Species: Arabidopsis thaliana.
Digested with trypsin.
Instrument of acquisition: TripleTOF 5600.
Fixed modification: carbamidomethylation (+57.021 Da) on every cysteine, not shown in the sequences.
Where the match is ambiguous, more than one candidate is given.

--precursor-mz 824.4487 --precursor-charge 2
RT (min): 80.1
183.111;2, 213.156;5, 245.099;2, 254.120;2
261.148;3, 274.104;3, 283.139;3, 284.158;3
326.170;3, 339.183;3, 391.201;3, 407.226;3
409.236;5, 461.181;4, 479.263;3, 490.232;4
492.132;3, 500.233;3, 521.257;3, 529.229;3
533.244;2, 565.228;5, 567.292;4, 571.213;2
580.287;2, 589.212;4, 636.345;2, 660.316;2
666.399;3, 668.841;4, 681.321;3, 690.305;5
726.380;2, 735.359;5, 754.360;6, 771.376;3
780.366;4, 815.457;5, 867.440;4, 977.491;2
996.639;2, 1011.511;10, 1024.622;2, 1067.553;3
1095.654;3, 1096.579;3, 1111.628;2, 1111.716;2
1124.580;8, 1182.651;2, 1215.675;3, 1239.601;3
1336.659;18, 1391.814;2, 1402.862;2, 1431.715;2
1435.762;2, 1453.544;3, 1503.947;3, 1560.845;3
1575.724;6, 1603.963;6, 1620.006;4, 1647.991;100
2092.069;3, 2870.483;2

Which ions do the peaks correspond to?
b2 at 213.156 | y12-NH3++ at 660.316 | y12++ at 668.841 | y6 at 754.360 | y7 at 867.440 | y9 at 1011.511 | y10 at 1124.580 | y11 at 1239.601 | y12 at 1336.659

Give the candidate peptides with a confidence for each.
VLVPDLGSLTSIYDR, confident, 99%

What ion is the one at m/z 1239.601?
m/z 1239.601 is labelled y11, which refers to the last 11 residues (DLGSLTSIYDR), charge 1+.